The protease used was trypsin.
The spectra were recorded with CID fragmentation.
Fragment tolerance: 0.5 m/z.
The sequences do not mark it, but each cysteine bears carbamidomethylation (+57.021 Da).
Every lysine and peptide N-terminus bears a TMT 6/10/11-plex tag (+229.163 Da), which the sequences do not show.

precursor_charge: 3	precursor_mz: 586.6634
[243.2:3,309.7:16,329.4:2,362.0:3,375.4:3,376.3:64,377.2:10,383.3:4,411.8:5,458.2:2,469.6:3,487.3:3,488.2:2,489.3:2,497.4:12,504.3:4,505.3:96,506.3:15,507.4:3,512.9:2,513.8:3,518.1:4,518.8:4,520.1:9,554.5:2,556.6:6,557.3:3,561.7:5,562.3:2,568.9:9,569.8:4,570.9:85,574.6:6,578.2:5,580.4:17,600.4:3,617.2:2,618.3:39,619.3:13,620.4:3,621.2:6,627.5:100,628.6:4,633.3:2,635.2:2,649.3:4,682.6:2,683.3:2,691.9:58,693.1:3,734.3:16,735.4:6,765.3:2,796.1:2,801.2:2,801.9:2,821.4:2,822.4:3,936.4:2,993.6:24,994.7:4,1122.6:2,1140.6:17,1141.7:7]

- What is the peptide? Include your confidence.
  VEYLSDGFLEK
Probability correct: 0.99

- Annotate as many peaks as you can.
  376.3 -> y1; 505.3 -> y2; 618.3 -> y3; 309.7 -> y3^2; 765.3 -> y4; 822.4 -> y5; 512.9 -> y7^2; 329.4 -> b1; 458.2 -> b2; 621.2 -> b3; 734.3 -> b4; 821.4 -> b5; 936.4 -> b6; 993.6 -> b7; 497.4 -> b7^2; 1140.6 -> b8; 570.9 -> b8^2; 627.5 -> b9^2; 691.9 -> b10^2; 487.3 -> y2-18; 600.4 -> y3-18; 377.2 -> y1 isotope; 506.3 -> y2 isotope; 619.3 -> y3 isotope; 735.4 -> b4 isotope; 994.7 -> b7 isotope; 1141.7 -> b8 isotope

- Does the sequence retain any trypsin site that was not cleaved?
  Missed cleavages: none.

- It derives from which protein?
  Unconventional myosin-Vb (MYO5B, Q9ULV0), residues 557 to 567.

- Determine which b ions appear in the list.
  b1, b2, b3, b4, b5, b6, b7, b8, b9 and b10.

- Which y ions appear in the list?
  y1, y2, y3, y4, y5 and y7.